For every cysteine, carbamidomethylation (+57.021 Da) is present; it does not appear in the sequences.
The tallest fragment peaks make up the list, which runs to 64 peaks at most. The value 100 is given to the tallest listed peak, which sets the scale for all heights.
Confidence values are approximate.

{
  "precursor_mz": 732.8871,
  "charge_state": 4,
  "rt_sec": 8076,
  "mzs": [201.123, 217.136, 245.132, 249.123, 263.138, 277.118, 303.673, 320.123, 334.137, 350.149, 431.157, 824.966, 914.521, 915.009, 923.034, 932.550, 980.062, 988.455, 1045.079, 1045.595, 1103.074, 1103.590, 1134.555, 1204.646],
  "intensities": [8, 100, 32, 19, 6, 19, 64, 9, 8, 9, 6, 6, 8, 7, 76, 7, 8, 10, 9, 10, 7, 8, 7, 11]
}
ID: MIFEGFDMLPVVKEDYSLLGVITRR (60%)
Interpreted peaks:
SL internal 201.123
a2 217.136
b2 245.132
FE-CO internal 249.123
FE internal 277.118
GFD internal 320.123
FEG internal 334.137
y14++ 824.966
y16-NH3++ 914.521
y16++ 923.034
y18++ 1045.079
b20-NH3++ 1134.555
y21++ 1204.646

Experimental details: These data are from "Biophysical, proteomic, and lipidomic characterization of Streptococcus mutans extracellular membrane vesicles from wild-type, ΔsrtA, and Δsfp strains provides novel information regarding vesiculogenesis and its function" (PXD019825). Sample from Streptococcus mutans serotype C. Sample details: material: cytoplasmic membrane; medium: Terleckyj defined medium; genotype: wild type. The digest was prepared with trypsin. The measurements were made on Q Exactive HF.